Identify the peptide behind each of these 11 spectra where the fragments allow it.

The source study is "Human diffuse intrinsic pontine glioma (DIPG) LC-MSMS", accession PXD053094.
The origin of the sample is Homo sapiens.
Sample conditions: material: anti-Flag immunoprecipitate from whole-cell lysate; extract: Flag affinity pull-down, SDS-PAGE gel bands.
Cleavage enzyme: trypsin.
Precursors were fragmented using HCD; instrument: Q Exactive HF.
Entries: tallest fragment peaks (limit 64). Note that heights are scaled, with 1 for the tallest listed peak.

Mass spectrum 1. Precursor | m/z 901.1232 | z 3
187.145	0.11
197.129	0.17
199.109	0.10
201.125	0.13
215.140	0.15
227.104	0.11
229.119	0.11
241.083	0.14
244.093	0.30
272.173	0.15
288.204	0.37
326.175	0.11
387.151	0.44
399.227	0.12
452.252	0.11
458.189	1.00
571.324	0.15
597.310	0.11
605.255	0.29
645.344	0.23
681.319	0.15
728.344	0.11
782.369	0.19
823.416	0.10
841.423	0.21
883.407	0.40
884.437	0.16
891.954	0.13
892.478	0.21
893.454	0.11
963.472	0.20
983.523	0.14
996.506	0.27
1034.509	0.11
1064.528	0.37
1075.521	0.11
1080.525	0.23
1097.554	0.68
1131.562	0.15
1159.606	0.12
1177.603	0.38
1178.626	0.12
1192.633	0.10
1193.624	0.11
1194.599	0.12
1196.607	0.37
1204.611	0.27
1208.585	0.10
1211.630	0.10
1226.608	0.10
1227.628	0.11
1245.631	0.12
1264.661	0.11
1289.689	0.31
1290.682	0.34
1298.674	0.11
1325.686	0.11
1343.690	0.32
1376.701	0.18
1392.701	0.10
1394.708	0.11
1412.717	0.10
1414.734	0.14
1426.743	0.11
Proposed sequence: none found
Observed mass: 2700.348 Da

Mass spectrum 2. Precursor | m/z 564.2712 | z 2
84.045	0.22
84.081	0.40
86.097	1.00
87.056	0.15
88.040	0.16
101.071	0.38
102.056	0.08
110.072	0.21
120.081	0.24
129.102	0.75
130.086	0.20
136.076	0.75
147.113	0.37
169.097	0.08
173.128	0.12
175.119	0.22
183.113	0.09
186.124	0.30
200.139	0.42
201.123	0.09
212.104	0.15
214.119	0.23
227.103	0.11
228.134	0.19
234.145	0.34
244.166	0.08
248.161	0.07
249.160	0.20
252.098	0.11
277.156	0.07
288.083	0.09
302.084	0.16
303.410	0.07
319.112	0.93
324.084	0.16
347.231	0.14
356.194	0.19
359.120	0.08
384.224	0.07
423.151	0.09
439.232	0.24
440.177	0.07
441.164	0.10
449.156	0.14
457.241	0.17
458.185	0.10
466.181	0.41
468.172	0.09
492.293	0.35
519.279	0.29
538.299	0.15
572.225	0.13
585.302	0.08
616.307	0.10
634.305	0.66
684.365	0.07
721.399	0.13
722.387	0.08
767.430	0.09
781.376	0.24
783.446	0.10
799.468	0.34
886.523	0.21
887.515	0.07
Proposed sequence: NLQTVNVD(-h2o)EN (50%); NLQTVNVDE(-h2o)N (20%)
The doubt is over which residue is modified.
Observed mass: 1126.528 Da
Annotated peaks (top candidate): 84.045 = E-H2O immonium | 86.097 = L/I immonium | 87.056 = a(1) | 101.071 = Q immonium | 102.056 = E immonium | 200.139 = a(2) | 228.134 = b(2) | 356.194 = b(3) | 359.120 = y(3) | 439.232 = b(4)-H2O | 440.177 = y(4)-H2O | 441.164 = y(4)-NH3 | 457.241 = b(4) | 458.185 = y(4) | 538.299 = b(5)-H2O | 572.225 = y(5)

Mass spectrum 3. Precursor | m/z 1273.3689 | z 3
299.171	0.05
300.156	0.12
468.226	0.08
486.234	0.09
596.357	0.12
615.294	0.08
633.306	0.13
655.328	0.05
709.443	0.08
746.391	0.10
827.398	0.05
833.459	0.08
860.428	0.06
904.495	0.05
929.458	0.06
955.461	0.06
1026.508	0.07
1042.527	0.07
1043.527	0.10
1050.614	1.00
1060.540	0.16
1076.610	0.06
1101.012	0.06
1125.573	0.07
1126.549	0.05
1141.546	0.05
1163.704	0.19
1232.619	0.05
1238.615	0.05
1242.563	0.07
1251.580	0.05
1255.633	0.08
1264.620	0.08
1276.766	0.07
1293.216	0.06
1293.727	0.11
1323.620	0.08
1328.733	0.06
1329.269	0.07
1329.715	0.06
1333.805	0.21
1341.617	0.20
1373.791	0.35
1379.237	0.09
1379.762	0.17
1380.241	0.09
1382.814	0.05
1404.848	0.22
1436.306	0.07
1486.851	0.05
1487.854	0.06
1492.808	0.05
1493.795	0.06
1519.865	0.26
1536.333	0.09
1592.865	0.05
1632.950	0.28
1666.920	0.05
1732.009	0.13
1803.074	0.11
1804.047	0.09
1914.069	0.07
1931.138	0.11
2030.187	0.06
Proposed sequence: EAVWFLSNITAGNQQQVQAVIDAGLIPMIIHQLAK isolated at M+1 (99%)
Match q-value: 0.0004
Species: Homo sapiens
Observed mass: 3817.085 Da (M+1 peak)
Annotated peaks: 299.171 = int. VQA | 300.156 = b(3) | 468.226 = b(4)-H2O | 486.234 = b(4) | 596.357 = y(5) | 615.294 = b(5)-H2O | 633.306 = b(5) | 709.443 = y(6) | 746.391 = b(6) | 929.458 = b(8)-H2O | 1042.527 = b(9)-H2O | 1043.527 = b(9)-NH3 | 1050.614 = y(9) | 1060.540 = b(9) | 1163.704 = y(10) | 1232.619 = b(11) | 1276.766 = y(11) | 1293.216 = y(24)++ | 1293.727 = y(24)++ 13C | 1328.733 = y(25)++ | 1333.805 = y(12) | 1379.237 = y(26)++ | 1404.848 = y(13) | 1492.808 = y(28)++ | 1519.865 = y(14) | 1536.333 = y(29)++ | 1592.865 = y(30)++ | 1632.950 = y(15) | 1732.009 = y(16) | 1803.074 = y(17) | 1914.069 = y(18)-NH3 | 1931.138 = y(18) | 2030.187 = y(19)

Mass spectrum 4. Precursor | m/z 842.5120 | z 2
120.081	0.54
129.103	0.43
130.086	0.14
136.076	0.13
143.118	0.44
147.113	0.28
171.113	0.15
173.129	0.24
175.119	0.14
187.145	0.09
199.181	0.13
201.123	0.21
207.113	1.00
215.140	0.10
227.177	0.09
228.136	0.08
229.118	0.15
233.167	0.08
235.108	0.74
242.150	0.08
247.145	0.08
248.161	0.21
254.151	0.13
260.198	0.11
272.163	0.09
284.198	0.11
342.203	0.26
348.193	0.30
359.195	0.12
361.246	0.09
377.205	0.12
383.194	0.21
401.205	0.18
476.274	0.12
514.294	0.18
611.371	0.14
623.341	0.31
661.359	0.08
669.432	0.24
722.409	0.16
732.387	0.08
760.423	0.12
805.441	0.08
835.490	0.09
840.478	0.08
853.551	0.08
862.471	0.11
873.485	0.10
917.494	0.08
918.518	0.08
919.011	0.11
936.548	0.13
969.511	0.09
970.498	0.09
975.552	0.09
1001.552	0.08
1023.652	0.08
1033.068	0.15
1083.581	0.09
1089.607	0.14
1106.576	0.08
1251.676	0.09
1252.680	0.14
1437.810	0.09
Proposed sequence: (cam)-ITELFAVALPQLLAK (90%)
Error: +7.3 ppm
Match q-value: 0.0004
Species: Homo sapiens
Observed mass: 1683.009 Da
Annotated peaks: 120.081 = F immonium | 129.103 = y(1)-H2O | 130.086 = y(1)-NH3 | 143.118 = a(1) | 147.113 = y(1) | 171.113 = b(1) | 201.123 = y(2)-NH3 | 242.150 = int. AVA | 254.151 = b(2)-H2O | 272.163 = b(2) | 284.198 = int. VAL | 383.194 = b(3)-H2O | 401.205 = b(3) | 514.294 = b(4) | 661.359 = b(5) | 669.432 = y(6) | 732.387 = b(6) | 853.551 = y(8) | 1023.652 = y(10)

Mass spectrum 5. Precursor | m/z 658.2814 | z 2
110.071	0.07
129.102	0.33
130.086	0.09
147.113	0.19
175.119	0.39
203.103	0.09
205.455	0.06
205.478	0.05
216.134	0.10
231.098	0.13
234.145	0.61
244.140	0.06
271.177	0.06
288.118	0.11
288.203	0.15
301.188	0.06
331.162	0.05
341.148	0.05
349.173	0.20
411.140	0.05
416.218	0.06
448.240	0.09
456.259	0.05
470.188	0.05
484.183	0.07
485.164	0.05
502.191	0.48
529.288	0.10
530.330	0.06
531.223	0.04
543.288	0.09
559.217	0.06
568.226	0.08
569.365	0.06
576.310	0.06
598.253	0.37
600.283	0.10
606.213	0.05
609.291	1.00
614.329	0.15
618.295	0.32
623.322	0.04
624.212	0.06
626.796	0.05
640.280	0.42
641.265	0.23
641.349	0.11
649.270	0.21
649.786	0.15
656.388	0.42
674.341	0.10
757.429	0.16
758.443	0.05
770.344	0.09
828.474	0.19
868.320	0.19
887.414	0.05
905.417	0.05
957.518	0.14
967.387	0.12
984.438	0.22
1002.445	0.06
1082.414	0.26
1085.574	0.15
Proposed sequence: SRS(ph)GSSPEVDSK (70%); SRSGSS(ph)PEVDSK (15%); SRSGS(ph)SPEVDSK (5%)
The doubt is over which residue is modified.
Species: Homo sapiens
Observed mass: 1314.548 Da
Annotated peaks (top candidate): 129.102 = y(1)-H2O | 130.086 = y(1)-NH3 | 147.113 = y(1) | 216.134 = y(2)-H2O | 234.145 = y(2) | 244.140 = b(2) | 331.162 = y(3)-H2O | 349.173 = y(3) | 411.140 = b(3) | 448.240 = y(4) | 609.291 = precursor-H3PO4++ | 624.212 = b(6)-H2O | 649.270 = precursor-H2O++ | 674.341 = y(6) | 770.344 = b(8)-H3PO4 | 868.320 = b(8) | 887.414 = y(9)-H2O | 905.417 = y(9) | 967.387 = b(9) | 984.438 = b(10)-H3PO4 | 1082.414 = b(10)

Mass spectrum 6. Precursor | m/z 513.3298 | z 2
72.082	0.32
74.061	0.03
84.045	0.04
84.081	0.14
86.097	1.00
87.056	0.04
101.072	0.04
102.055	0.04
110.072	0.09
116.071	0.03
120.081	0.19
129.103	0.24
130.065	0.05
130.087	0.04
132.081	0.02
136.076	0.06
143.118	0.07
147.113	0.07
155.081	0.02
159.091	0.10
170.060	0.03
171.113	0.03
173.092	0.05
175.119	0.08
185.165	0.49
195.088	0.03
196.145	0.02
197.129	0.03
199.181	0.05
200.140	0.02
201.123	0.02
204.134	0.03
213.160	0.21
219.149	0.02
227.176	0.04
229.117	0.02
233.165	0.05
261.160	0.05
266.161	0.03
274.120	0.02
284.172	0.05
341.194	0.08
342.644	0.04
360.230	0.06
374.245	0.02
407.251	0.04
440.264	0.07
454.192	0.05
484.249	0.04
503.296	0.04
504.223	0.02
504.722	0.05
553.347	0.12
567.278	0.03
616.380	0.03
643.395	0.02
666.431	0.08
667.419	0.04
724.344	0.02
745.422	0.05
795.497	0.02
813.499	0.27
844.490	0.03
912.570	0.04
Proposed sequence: IVFLLVGHK (90%); VIFLLVGHK (5%)
Different peptides fit this precursor.
Error: +1.7 ppm
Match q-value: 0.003
Species: Homo sapiens
Observed mass: 1024.645 Da
Annotated peaks (top candidate): 72.082 = V immonium | 84.081 = K-NH3 immonium | 86.097 = L/I immonium | 110.072 = H immonium | 120.081 = F immonium | 129.103 = y(1)-H2O | 130.087 = y(1)-NH3 | 147.113 = y(1) | 185.165 = a(2) | 195.088 = int. GH | 199.181 = int. LL-CO | 213.160 = b(2) | 227.176 = int. LL | 233.165 = int. FL-CO | 261.160 = int. FL | 266.161 = y(2)-H2O | 284.172 = y(2) | 341.194 = y(3) | 360.230 = b(3) | 374.245 = int. FLL | 407.251 = y(7)++ | 440.264 = y(4) | 553.347 = y(5) | 666.431 = y(6) | 813.499 = y(7) | 912.570 = y(8)

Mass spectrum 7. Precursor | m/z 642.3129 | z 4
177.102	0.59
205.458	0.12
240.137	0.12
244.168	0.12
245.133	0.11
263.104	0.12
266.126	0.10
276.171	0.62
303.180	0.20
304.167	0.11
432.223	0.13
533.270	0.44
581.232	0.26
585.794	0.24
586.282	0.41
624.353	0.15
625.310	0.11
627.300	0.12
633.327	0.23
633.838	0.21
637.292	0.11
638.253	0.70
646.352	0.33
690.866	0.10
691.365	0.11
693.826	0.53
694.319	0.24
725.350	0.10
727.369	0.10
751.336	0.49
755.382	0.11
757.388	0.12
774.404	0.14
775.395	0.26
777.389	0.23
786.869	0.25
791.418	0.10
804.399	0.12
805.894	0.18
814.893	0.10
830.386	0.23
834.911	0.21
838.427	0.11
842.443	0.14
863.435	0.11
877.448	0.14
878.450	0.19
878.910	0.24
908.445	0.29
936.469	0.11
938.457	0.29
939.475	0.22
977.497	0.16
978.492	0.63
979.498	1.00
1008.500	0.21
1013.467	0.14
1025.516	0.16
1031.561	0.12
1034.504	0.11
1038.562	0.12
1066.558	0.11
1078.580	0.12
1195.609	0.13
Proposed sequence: HQEGE(cam)IFDTEKEKYEITEQR (30%); HQE(cam)GEIFDTEKEKYEITEQR (30%)
The doubt is over which residue is modified.
Observed mass: 2565.222 Da
Annotated peaks (top candidate): 266.126 = b(2) | 303.180 = y(2) | 432.223 = y(3) | 533.270 = y(4) | 638.253 = b(5) | 646.352 = y(5) | 751.336 = b(6) | 757.388 = y(6)-H2O | 775.395 = y(6) | 777.389 = y(12)++ | 814.893 = b(13)++ | 834.911 = y(13)++ | 908.445 = y(14)++ | 938.457 = y(7) | 1066.558 = y(8) | 1195.609 = y(9)

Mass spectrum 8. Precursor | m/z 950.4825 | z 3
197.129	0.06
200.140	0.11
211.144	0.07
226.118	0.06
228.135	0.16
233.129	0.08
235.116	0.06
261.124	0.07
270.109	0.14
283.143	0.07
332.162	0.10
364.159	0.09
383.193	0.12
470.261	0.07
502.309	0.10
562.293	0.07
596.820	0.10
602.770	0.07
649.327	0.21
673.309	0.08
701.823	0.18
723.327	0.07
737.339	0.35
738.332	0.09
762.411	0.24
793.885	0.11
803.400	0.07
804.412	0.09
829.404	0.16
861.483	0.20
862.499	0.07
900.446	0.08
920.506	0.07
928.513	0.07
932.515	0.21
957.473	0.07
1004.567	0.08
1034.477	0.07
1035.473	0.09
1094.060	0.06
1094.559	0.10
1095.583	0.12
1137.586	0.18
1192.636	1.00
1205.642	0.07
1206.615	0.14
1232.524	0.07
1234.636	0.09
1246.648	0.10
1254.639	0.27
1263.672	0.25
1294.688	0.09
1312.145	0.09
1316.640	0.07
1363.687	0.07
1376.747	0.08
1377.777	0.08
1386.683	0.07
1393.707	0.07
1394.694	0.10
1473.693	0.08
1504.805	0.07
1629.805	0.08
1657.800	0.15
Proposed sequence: NLNPHSTMDSILGALAPYAVLSSSNVR and a sodium ion in place of a proton (+21.982 Da), position not fixed by the fragments (90%)
Species: Homo sapiens
Observed mass: 2848.426 Da
Annotated peaks: 200.140 = a(2) | 228.135 = b(2) | 233.129 = int. PY-CO | 261.124 = int. PY | 332.162 = b(6)++ | 562.293 = y(5) | 596.820 = y(11)++ | 649.327 = y(6) | 673.309 = b(12)++ | 701.823 = b(13)++ | 737.339 = b(14)++ | 762.411 = y(7) | 793.885 = b(15)++ | 829.404 = b(16)++ | 861.483 = y(8) | 932.515 = y(9) | 1094.060 = y(21)++ | 1094.559 = y(21)++ 13C | 1095.583 = y(10) | 1137.586 = y(22)++ | 1192.636 = y(11) | 1232.524 = b(11) | 1246.648 = y(12)-NH3 | 1254.639 = y(24)++ | 1263.672 = y(12) | 1376.747 = y(13) | 1473.693 = b(14) | 1504.805 = y(15) | 1629.805 = a(16) | 1657.800 = b(16)

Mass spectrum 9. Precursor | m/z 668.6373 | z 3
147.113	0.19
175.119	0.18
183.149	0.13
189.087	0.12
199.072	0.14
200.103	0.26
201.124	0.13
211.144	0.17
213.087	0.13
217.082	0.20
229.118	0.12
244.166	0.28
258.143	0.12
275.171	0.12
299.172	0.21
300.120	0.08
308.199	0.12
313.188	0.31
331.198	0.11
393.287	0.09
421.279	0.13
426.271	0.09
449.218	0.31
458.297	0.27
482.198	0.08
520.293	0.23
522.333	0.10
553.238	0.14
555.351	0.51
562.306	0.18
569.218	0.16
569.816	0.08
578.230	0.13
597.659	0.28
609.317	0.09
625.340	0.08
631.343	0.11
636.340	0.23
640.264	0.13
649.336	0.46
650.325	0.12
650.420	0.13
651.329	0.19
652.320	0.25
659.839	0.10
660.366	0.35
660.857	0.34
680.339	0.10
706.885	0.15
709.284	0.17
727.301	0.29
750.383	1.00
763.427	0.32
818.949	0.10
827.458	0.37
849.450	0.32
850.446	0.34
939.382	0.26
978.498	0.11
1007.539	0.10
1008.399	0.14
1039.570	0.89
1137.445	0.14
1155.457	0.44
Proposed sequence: SEAGHASSPDSEVTSLC(pam)QK (90%)
Error: -0.1 ppm
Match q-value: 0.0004
Species: Homo sapiens
Observed mass: 2002.890 Da
Annotated peaks: 147.113 = y(1) | 189.087 = a(2) | 199.072 = b(2)-H2O | 217.082 = b(2) | 258.143 = y(2)-NH3 | 275.171 = y(2) | 300.120 = int. SPD | 449.218 = y(3) | 482.198 = b(5) | 553.238 = b(6) | 562.306 = y(4) | 578.230 = b(12)++ | 640.264 = b(7) | 649.336 = y(5) | 709.284 = b(8)-H2O | 727.301 = b(8) | 750.383 = y(6) | 849.450 = y(7) | 850.446 = y(7) 13C | 939.382 = b(10) | 978.498 = y(8) | 1008.399 = b(11)-H2O | 1137.445 = b(12)-H2O | 1155.457 = b(12)

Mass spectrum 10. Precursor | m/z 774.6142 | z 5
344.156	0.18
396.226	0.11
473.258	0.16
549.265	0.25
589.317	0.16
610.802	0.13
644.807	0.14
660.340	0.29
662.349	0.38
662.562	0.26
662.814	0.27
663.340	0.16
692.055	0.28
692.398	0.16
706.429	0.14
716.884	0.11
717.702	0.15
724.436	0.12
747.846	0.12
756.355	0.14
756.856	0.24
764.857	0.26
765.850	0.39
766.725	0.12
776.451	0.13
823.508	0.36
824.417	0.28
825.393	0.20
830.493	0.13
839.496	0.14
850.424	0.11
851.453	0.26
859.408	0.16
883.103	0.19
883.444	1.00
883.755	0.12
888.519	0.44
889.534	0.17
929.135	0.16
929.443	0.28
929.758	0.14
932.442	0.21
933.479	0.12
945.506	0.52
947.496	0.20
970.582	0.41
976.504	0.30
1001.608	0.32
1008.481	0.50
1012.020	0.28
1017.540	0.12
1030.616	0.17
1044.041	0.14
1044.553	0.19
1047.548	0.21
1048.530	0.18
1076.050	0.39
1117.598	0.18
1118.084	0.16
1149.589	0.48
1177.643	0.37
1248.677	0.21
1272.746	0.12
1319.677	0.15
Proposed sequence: KIPAGAVSVFLGDTDVFGAASVPSM(ox)KEPQKPEQPTPR isolated at M+1 (90%)
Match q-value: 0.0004
Species: Homo sapiens
Observed mass: 3868.035 Da (M+1 peak)
Annotated peaks: 396.226 = int. PAGAV | 589.317 = y(10)++ | 706.429 = b(8)-H2O | 717.702 = y(20)+++ | 724.436 = b(8) | 766.725 = y(21)+++ | 823.508 = b(9) | 824.417 = y(7) | 851.453 = y(15)-CH4SO++ | 883.444 = y(15)++ | 929.135 = y(26)+++ | 970.582 = b(10) | 976.504 = y(17)++ | 1012.020 = y(18)++ | 1047.548 = y(19)++ | 1076.050 = y(20)++ | 1149.589 = y(21)++ | 1177.643 = y(10)

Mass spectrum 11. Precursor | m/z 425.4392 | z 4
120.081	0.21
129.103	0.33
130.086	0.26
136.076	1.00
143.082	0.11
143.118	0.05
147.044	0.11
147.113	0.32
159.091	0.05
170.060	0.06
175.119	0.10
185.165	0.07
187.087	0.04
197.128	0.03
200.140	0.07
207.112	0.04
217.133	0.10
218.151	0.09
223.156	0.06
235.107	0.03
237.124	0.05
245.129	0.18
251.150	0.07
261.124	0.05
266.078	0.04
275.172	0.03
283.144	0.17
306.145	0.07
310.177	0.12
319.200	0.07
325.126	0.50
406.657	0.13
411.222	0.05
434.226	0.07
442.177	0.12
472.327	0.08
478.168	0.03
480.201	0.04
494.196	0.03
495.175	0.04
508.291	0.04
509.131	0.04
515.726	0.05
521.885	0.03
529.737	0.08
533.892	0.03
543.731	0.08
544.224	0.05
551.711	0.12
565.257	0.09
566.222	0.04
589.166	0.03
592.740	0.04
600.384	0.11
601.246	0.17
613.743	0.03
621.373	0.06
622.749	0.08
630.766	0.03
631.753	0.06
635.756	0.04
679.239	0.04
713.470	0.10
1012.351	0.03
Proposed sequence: SAC(cam)DTVDTWLDDTAK isolated at M+1 (25%); VLNSYWVGEDSTYK and a calcium ion in place of two protons (+37.947 Da), position not fixed by the fragments (20%)
Different peptides fit this precursor.
Observed mass: 1697.728 Da (M+1 peak)
Annotated peaks (top candidate): 129.103 = y(1)-H2O | 130.086 = y(1)-NH3 | 147.113 = y(1) | 159.091 = W immonium | 200.140 = y(2)-H2O | 218.151 = y(2) | 319.200 = y(3) | 434.226 = y(4)